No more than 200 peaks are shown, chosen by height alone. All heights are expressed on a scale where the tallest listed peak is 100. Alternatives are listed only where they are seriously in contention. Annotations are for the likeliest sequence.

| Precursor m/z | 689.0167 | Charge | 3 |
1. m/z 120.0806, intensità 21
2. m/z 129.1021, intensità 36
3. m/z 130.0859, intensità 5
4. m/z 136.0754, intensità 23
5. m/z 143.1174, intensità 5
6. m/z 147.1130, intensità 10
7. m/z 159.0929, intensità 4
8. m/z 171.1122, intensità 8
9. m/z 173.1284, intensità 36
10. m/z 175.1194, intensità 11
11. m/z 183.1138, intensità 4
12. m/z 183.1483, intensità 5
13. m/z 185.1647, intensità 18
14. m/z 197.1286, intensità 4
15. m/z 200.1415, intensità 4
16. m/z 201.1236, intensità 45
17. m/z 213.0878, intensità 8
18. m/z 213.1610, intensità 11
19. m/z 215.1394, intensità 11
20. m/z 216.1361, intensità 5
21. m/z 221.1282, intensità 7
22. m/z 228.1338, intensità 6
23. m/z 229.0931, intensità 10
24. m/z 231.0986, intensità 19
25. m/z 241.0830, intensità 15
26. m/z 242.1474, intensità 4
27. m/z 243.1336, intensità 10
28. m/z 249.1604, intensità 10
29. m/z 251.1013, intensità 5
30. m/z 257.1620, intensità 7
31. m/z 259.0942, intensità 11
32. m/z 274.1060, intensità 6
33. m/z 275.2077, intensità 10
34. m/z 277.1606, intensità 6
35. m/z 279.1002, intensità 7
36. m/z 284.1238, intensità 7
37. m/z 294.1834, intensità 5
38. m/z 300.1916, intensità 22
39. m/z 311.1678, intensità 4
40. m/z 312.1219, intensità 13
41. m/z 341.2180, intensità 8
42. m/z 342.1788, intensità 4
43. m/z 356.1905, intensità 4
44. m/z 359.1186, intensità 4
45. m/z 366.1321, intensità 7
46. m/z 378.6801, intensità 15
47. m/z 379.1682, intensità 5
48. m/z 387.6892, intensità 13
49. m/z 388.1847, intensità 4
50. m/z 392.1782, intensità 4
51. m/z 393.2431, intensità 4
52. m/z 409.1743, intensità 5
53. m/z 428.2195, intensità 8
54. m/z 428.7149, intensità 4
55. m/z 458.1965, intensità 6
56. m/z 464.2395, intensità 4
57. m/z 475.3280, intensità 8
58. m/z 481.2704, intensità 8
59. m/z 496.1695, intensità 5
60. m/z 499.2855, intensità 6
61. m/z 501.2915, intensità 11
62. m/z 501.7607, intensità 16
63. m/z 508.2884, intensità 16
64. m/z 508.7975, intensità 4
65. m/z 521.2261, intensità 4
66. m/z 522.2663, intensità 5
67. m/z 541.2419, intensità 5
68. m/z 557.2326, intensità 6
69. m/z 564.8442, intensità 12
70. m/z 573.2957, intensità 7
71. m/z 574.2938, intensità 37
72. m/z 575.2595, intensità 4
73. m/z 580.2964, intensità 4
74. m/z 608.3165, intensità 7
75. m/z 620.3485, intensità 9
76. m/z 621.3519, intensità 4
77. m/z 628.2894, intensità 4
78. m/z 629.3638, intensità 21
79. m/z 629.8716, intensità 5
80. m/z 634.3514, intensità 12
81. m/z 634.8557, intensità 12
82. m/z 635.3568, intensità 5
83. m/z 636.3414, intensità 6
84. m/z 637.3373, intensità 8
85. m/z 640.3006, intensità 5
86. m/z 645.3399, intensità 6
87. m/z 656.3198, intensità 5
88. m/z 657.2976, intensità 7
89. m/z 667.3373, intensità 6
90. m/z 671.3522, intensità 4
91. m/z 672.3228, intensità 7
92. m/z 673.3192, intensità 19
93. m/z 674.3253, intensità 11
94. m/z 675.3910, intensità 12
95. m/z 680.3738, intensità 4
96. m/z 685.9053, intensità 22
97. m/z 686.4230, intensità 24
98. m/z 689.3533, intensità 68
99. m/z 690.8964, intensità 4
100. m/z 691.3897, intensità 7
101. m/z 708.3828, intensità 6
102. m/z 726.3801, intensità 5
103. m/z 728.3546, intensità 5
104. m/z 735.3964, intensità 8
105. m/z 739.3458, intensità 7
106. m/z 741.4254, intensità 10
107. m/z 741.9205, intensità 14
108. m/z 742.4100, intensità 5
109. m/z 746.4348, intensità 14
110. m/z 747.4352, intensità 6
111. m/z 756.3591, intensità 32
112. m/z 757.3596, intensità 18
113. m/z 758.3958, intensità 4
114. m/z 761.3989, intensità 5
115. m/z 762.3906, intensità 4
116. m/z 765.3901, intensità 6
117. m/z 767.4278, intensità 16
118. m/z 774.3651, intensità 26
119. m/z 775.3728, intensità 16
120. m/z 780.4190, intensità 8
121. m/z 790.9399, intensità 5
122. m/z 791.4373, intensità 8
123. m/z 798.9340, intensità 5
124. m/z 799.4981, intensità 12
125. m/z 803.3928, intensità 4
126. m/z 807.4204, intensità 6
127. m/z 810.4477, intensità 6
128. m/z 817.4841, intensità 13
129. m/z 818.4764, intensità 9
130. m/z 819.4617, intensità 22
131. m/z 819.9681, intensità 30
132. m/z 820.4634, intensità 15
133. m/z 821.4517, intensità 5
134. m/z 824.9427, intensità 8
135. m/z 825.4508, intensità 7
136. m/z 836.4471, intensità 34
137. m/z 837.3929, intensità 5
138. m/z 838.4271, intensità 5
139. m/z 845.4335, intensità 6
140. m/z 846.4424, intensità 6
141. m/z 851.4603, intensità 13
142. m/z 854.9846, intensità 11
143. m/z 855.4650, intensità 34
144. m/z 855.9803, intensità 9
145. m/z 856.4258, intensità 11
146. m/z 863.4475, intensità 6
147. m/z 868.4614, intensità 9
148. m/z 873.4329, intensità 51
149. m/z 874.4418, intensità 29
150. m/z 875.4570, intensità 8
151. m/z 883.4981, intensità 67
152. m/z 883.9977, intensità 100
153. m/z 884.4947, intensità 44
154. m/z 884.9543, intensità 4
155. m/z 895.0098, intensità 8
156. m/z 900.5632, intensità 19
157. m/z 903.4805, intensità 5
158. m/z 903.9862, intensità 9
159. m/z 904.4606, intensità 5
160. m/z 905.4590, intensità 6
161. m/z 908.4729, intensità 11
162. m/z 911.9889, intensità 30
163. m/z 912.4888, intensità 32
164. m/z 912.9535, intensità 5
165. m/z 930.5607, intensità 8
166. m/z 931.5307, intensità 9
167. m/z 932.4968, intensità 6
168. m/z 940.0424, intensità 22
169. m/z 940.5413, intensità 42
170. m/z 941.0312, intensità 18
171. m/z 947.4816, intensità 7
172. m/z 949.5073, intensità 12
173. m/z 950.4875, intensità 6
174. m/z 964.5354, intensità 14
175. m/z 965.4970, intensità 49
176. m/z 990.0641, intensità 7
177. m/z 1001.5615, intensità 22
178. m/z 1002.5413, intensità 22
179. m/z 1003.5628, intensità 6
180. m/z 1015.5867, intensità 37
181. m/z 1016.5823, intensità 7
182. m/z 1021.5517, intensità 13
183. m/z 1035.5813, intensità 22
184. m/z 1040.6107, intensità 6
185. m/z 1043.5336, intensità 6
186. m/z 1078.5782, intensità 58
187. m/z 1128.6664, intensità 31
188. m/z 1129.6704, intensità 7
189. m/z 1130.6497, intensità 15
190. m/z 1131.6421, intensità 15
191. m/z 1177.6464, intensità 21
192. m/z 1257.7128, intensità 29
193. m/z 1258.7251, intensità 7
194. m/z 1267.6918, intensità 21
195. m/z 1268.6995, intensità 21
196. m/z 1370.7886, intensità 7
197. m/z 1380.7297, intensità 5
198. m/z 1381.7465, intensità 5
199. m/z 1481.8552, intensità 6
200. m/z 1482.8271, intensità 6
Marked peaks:
mz,ion
136.0754,Imm-Y
175.1194,y1
231.0986,a2
241.0830,b2-H2O
257.1620,y2-NH3
259.0942,b2
312.1219,b3-H2O
392.1782,DYL internal
499.2855,y8-H2O²⁺
508.2884,y8²⁺
521.2261,DYLE internal
564.8442,y9²⁺
620.3485,y10-H2O²⁺
629.3638,y10²⁺
685.9053,y11²⁺
686.4230,y5
767.4278,y12²⁺
774.3651,b13-NH3²⁺
799.4981,y6
824.9427,y13²⁺
825.4508,y13²⁺+i
868.4614,y14²⁺
900.5632,y7
903.9862,y15²⁺
1015.5867,y8
1016.5823,y8+i
1128.6664,y9
1129.6704,y9+i
1257.7128,y10
1258.7251,y10+i
1370.7886,y11
Peptide matches:
1. EEASDYLELDTIK[Carbamidomethyl]NLVR (0.70)
Precursor neutral mass: 2064.028 Da

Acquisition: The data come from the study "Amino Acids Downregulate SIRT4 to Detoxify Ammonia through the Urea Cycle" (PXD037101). Source species: Mus musculus. Experimental condition: material: liver; extract: carbamyl-lysine peptide immunoenrichment. enzyme=trypsin. Data were collected with HCD fragmentation on Orbitrap Fusion Lumos.